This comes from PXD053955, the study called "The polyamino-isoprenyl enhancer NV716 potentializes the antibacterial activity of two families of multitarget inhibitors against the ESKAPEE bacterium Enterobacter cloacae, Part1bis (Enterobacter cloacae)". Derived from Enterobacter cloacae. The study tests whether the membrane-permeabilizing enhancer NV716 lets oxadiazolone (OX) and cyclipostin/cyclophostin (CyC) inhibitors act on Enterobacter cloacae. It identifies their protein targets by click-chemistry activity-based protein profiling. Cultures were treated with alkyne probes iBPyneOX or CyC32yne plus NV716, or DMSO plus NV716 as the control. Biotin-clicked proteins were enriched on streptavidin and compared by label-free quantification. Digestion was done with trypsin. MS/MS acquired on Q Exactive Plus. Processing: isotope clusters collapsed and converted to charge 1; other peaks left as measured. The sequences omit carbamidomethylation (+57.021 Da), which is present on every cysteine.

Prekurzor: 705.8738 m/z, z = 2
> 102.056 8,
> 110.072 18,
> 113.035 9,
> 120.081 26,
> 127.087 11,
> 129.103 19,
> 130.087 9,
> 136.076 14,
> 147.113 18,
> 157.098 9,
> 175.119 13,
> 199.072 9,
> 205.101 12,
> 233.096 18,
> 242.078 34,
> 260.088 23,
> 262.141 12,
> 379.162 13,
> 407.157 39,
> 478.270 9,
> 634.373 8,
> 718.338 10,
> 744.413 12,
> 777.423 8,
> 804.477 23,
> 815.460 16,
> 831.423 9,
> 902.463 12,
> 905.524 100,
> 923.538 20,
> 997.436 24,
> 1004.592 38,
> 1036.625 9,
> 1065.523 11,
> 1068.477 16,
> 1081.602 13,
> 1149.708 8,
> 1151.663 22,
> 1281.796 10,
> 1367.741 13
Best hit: (+43.01)-SEFVTVARPYAK (probable, 85%)
Mods: carbamylation on the N-terminus | Elemental formula: C64H99N17O19 | Monoisotopic mass: 1409.7303 Da | Mass error: +1.9 ppm | Intensity explained: 57% | Bonds covered: 7 of 11 | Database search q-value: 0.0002 | Species: Enterobacter cloacae | Neutral mass: 1409.733 Da | Order taken from the database: S1-E2, V6-A7, P9-A11
Labelled peaks: 102.056 is imm. E | 120.081 is imm. F | 129.103 is y1-H2O | 130.087 is y1-NH3 | 136.076 is imm. Y | 147.113 is y1 | 242.078 is b2-H2O | 260.088 is b2 | 379.162 is a3 | 407.157 is b3 | 478.270 is y4 | 634.373 is y5 | 804.477 is y7 | 905.524 is y8 | 1004.592 is y9 | 1151.663 is y10